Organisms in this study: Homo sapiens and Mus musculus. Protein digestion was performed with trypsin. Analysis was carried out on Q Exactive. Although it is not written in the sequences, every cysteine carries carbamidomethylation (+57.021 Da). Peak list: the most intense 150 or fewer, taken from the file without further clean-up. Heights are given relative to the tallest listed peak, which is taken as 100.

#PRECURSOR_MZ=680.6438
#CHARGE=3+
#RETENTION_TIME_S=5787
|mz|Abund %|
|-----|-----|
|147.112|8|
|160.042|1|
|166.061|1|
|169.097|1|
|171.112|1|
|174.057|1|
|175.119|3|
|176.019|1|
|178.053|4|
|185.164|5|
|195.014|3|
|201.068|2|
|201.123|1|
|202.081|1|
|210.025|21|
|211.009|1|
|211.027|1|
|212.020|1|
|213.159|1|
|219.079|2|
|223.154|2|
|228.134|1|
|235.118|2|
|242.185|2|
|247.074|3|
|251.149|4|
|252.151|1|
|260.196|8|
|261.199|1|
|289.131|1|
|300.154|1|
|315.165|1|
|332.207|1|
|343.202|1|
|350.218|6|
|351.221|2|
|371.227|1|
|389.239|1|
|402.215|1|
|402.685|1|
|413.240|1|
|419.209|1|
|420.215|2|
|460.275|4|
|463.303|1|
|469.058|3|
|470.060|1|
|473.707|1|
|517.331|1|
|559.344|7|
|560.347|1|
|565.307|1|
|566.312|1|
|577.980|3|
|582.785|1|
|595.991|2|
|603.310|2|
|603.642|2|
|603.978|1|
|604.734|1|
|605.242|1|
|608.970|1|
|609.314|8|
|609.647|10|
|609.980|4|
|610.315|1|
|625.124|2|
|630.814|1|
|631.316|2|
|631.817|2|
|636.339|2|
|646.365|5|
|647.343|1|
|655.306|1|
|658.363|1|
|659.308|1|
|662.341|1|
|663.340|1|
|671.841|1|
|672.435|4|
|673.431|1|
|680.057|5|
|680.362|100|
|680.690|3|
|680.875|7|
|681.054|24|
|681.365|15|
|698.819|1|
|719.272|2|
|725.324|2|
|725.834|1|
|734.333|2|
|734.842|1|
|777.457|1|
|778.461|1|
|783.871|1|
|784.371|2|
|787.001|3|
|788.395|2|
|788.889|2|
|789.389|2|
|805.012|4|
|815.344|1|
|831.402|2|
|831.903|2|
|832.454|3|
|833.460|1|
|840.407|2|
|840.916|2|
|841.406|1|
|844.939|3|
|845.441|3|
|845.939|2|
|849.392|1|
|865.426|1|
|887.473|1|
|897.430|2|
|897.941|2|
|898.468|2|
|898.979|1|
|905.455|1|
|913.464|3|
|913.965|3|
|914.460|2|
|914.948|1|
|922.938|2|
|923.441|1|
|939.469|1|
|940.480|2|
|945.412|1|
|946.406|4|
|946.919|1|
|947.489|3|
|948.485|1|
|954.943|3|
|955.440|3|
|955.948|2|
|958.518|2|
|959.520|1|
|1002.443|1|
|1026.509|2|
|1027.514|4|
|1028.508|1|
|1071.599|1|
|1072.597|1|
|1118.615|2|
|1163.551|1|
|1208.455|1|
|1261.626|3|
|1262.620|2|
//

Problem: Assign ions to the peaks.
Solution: 147.112 y1; 219.079 a2; 242.185 y2-H2O; 247.074 b2; 260.196 y2; 261.199 y2 M+1; 300.154 internal VAE; 371.227 y3-H2O; 389.239 y3; 413.240 internal IVAE; 460.275 y4; 473.707 b8++; 559.344 y5; 560.347 y5 M+1; 604.734 b10++; 659.308 parent-CH4SO+++; 672.435 y6; 719.272 b6; 815.344 b7-NH3; 831.402 y14-H2O++; 831.903 y14-H2O++ M+1; 832.454 y7; 833.460 y7 M+1; 840.407 y14++; 840.916 y14++ M+1; 865.426 y15-CH4SO++; 897.430 y15++; 922.938 y16-CH4SO++; 923.441 y16-CH4SO++ M+1; 946.406 b8; 947.489 y8; 948.485 y8 M+1; 954.943 y16++; 955.440 y16++ M+1; 955.948 y16++ M+2; 1208.455 b10

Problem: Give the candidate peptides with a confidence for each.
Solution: MDNSRDLNM[+15.9949]DCIVAEIK [99%]
Likely also present: VIHLSNLPHSGYSDSAVLK/3 at m/z 679.70, with 213.159 b2; 350.218 b3; 463.303 b4; 517.331 y5; 777.457 b7; 1026.509 y10